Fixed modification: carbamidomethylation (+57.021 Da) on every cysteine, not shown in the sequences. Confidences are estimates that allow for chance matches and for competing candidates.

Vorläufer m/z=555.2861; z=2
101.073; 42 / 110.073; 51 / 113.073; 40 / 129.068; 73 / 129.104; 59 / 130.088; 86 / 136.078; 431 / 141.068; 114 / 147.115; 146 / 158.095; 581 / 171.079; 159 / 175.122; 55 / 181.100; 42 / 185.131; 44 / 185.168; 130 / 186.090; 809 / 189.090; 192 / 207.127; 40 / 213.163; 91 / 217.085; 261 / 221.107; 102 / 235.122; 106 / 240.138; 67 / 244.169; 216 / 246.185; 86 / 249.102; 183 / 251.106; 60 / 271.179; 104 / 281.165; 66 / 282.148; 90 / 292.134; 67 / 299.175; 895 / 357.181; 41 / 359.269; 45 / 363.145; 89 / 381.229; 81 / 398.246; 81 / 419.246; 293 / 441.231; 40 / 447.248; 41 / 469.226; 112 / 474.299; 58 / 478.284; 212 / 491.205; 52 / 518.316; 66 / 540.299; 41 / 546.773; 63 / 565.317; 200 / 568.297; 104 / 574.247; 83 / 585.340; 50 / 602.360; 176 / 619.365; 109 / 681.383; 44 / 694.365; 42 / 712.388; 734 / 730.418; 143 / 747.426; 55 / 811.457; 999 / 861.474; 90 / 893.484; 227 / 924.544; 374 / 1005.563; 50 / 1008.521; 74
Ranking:
1. [-17.0265]-QHNQTVPFR [95%]
Formula: C49H72N16O14
Calculated mass: 1108.5414 Da
Error: +14.6 ppm
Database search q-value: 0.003
Protein match: Lipoteichoic acid synthase (ltaSB, A0A1D2LX46)
Species: Brochothrix thermosphacta
Order not fixed by the main ion series: Q1-H2, P7-F8
Matched peaks:
ion	m/z
y1 +R	175.12
y3 +PF	419.25
y4 +V	518.32
y5 +T	619.37
y6 +Q	747.43
y7 +N	861.47
b2 +[-17.0265]-QH	249.10
b3 +N	363.15
b4 +Q	491.21
y1-17	158.10
b5-18	574.25
a2	221.11
p-17(2+)	546.77
imm Q	101.07
imm H	110.07
Probable second peptide in the scan: NAIVFSPHPK/2 at m/z 555.32, with y1 147.12, b2 186.09, y2 244.17, b3 299.18, y3 381.23, b4 398.25, y4 478.28, y5 565.32, y6 712.39, y7 811.46, y8 924.54

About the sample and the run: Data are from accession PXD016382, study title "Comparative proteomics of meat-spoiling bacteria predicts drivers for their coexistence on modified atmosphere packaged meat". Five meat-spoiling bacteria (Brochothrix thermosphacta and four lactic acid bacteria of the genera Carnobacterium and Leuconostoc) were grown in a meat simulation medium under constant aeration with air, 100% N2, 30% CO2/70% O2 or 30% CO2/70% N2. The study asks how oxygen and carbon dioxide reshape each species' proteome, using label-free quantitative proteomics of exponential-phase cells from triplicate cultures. Proteins were subjected to digestion with trypsin. Acquired on Q Exactive HF-X with HCD.